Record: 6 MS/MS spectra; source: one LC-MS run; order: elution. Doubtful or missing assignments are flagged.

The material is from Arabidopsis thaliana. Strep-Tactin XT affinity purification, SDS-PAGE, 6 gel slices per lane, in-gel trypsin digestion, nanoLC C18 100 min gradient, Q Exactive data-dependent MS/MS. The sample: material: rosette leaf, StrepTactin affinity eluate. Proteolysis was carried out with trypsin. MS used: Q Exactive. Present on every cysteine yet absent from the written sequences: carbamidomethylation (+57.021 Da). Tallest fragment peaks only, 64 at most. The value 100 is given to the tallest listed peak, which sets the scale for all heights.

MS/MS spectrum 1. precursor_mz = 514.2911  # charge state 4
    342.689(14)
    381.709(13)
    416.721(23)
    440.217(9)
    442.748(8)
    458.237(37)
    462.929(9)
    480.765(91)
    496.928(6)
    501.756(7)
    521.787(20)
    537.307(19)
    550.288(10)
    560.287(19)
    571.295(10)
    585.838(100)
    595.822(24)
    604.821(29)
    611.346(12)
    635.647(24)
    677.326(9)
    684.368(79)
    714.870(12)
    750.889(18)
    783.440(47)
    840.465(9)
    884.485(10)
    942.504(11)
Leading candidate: IGRIEDVTPIPTDSTRRK
P(correct): 0.90
Chemical formula: C87H152N28O29; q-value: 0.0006
Interpreted peaks:
585.838 → y10++
480.765 → y8++
684.368 → b6
783.440 → b7
537.307 → y9++
342.689 → b6++
381.709 → y6++
942.504 → y16++
884.485 → b8
442.748 → b8++

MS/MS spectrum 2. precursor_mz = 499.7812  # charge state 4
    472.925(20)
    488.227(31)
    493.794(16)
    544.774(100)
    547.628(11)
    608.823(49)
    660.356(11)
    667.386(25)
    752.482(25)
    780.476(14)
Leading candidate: GPVRGISLKLQEEERER
P(correct): 0.90
Chemical formula: C84H146N28O28; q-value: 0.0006
Interpreted peaks:
544.774 → y8++
608.823 → y9++
488.227 → y7++
752.482 → a8
667.386 → b7
472.925 → y11+++
780.476 → b8

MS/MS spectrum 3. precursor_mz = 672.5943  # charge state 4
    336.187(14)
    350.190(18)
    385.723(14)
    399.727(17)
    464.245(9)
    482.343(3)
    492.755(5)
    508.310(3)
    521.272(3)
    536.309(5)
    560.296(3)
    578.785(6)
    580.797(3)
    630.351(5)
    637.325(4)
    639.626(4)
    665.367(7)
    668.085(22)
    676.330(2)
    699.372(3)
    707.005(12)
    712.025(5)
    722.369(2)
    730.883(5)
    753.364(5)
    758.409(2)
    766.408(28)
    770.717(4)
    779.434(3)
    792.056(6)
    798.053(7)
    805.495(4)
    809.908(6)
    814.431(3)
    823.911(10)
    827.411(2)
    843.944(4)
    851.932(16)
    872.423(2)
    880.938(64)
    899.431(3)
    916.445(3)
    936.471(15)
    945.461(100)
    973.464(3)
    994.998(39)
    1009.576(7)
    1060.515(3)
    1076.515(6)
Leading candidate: KRNHYVEGGDAGNRENFINELVR
P(correct): 0.90
Chemical formula: C114H179N39O37; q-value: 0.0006
Interpreted peaks:
945.461 → y17++
880.938 → y16++
994.998 → y18++
766.408 → y13++
668.085 → prec-H2O++++
350.190 → b5++
399.727 → b6++
936.471 → y17-H2O++
823.911 → y14++
464.245 → b7++
1076.515 → y19++
578.785 → b10++
730.883 → y12++
536.309 → b4
630.351 → y5
492.755 → b8++
699.372 → b5
508.310 → a4
899.431 → b16++
521.272 → b9++
872.423 → y16-NH3++
722.369 → y12-NH3++

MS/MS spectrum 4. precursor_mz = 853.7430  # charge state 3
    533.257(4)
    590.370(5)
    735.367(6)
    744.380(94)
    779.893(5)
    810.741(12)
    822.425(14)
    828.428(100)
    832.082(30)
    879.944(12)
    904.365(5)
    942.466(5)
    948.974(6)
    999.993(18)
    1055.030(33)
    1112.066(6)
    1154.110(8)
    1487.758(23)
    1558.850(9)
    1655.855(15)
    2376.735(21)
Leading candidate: TTDGWDDLPAPSGGGGGGGGSAVSSKLR
P(correct): 0.60
Other possibilities: none of these (confidence 0.40)
Interpreted peaks:
828.428 → y20++
744.380 → y18++
1487.758 → y18
999.993 → y23++
1655.855 → y20
735.367 → y18-H2O++
779.893 → y19++
590.370 → y5
942.466 → y22++
904.365 → b8

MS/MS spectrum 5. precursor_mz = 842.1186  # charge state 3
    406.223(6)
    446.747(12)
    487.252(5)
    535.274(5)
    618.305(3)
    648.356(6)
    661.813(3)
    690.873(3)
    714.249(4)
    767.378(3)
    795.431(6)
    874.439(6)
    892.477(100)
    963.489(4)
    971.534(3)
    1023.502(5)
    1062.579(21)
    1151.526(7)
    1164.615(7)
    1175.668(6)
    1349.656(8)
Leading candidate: VVSTETAKAFADELGIPFLETSAK
P(correct): 0.90
Chemical formula: C114H182N26O38; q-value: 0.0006
Interpreted peaks:
892.477 → y8
1062.579 → y10
446.747 → y8++
1349.656 → b13
795.431 → y7
648.356 → y6
406.223 → y4
1175.668 → y11
535.274 → y5
487.252 → internal PFLE

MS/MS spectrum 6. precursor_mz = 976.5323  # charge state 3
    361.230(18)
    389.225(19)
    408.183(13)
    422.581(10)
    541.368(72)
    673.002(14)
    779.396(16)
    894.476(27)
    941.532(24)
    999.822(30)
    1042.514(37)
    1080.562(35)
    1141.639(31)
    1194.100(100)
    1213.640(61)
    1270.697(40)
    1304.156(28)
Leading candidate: ALGFIADEKSREVLQELSGDLDPIIAK
P(correct): 0.60
Other possibilities: none of these (confidence 0.40)
Interpreted peaks:
1194.100 → b22++
541.368 → y5
1213.640 → y22++
1270.697 → y12
1141.639 → y11
941.532 → y9
389.225 → b4